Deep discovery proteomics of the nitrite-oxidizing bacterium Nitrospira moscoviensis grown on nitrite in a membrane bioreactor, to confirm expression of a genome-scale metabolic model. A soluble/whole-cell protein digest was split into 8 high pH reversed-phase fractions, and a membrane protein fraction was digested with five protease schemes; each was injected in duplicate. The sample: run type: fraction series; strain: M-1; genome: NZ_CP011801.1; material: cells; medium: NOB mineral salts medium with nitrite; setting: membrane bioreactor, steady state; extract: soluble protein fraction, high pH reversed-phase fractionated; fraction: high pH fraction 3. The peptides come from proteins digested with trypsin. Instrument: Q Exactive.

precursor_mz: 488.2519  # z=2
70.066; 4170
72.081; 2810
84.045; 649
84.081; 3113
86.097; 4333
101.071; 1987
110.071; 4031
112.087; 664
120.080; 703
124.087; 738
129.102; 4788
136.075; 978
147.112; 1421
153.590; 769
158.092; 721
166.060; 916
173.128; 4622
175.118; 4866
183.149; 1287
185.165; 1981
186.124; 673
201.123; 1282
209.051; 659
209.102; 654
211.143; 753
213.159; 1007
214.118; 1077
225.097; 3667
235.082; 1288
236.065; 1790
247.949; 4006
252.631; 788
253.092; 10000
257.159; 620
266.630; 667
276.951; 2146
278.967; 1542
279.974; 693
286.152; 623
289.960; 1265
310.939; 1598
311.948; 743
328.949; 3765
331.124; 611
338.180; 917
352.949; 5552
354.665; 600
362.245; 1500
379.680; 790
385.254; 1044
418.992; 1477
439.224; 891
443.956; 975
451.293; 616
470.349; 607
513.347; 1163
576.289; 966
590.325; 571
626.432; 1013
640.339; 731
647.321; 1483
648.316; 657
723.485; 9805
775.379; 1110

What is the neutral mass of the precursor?
Evaluating 2 × (m/z − 1.00728) gives 974.489 Da.

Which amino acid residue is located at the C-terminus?
Arginine (R)

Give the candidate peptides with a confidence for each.
SLQAHYTR
Est. probability: 98%

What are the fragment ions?
175.118,y1+
439.224,y3+
576.289,y4+
647.321,y5+
775.379,y6+
201.123,b2+
158.092,y1-NH3+
379.680,y6-NH3++
173.128,a2+
84.045,imm Q-NH3
86.097,imm L/I
101.071,imm Q
110.071,imm H
112.087,imm R-NH3
136.075,imm Y

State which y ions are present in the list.
y1, y3, y4, y5 and y6.

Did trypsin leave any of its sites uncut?
The peptide contains none.

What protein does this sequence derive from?
histidine kinase (NITMOv2_0175, A0A0K2G6Q8), residues 30 to 37.